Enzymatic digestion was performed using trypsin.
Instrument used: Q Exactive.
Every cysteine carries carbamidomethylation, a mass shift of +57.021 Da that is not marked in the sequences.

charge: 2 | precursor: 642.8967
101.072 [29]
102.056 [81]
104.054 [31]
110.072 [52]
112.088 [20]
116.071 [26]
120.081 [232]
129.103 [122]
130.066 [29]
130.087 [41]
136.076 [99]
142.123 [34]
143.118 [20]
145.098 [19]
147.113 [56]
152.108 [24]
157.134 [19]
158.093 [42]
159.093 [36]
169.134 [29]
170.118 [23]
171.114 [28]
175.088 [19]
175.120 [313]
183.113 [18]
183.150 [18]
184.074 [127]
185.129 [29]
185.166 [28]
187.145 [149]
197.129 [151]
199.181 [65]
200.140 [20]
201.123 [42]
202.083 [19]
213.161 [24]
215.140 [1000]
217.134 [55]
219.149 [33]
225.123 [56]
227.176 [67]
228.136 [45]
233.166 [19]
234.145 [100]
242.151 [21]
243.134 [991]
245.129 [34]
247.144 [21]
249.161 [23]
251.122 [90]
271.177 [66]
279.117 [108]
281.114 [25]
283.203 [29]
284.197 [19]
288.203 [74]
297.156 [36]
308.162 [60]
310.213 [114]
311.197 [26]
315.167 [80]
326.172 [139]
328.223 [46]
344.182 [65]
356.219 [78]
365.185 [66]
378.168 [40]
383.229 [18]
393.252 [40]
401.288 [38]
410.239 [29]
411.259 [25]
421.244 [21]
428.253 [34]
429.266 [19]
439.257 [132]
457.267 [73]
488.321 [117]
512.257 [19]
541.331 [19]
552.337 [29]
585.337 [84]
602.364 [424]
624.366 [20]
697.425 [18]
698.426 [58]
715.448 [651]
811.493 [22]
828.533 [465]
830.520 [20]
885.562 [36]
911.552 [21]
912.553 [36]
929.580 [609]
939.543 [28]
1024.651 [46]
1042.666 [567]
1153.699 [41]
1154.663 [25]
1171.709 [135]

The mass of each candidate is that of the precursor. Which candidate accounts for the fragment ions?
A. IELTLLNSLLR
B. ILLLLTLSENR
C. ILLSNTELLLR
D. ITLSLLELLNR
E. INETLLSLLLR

Chosen: A (IELTLLNSLLR). Match counts for b and y ions: 13 for A, 3 for B, 6 for C, 4 for D and 5 for E.

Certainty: secure, 99%
Identified fragments: 102.056 imm E, 112.088 imm R-NH3, 158.093 y1-NH3, 175.120 y1, 183.113 int(SL-H2O), 184.074 int(NS-H2O), 199.181 int(LL-CO), 200.140 int(LN-CO), 201.123 int(SL), 202.083 int(NS), 215.140 a2, 225.123 b2-H2O, 227.176 int(LL), 228.136 int(LN), 243.134 b2, 271.177 y2-NH3, 288.203 y2, 297.156 int(LNS-H2O), 315.167 int(LNS), 326.172 int(ELT-H2O), 328.223 a3, 344.182 int(ELT), 356.219 b3, 401.288 y3, 428.253 int(LLNS), 439.257 b4-H2O, 457.267 b4, 488.321 y4, 552.337 b5-H2O, 585.337 y5-NH3, 602.364 y5, 698.426 y6-NH3, 715.448 y6, 828.533 y7, 912.553 y8-NH3, 929.580 y8, 1024.651 y9-H2O, 1042.666 y9, 1153.699 y10-H2O, 1171.709 y10